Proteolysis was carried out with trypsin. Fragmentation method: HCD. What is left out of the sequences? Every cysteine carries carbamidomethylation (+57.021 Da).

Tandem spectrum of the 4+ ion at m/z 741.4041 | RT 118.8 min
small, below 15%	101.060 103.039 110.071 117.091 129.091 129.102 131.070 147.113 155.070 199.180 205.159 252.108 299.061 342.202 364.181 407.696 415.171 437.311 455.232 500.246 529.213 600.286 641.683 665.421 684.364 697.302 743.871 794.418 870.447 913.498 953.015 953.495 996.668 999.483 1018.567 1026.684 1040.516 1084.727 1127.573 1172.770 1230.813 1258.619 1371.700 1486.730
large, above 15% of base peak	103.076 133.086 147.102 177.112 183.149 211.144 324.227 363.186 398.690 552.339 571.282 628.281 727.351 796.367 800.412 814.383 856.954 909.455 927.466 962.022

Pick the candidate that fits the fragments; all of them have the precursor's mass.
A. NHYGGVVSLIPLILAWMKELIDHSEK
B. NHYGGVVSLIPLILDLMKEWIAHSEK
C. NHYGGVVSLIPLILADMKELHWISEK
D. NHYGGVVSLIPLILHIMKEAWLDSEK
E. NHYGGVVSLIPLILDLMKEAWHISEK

Answer: B (NHYGGVVSLIPLILDLMKEWIAHSEK). Per candidate, the matched b and y ions number 20 for A, 27 for B, 20 for C, 19 for D and 25 for E.

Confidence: 99%
Ion assignments: y1 147.113, y3 363.186, y4 500.246, y5 571.282, y6 684.364, y7 870.447, y8 999.483, y9 1127.573, y10 1258.619, y11 1371.700, y12 1486.730, y12(2+) 743.871, y13(2+) 800.412, y14(2+) 856.954, y15(2+) 913.498, y16(2+) 962.022, y16(3+) 641.683, y17(2+) 1018.567, b2 252.108, b3 415.171, b5 529.213, b6 628.281, b7 727.351, b7(2+) 364.181, b8 814.383, b8(2+) 407.696, b9 927.466, y1-H2O 129.102, y16-H2O(2+) 953.015, b8-H2O 796.367, b8-H2O(2+) 398.690, b9-H2O 909.455, b9-H2O(2+) 455.232, a6 600.286, internal IP-CO 183.149, internal IP 211.144, internal LIP 324.227, internal ILD 342.202, internal LIPL 437.311, internal PLILD 552.339, internal PLILDL 665.421, imm(H) 110.071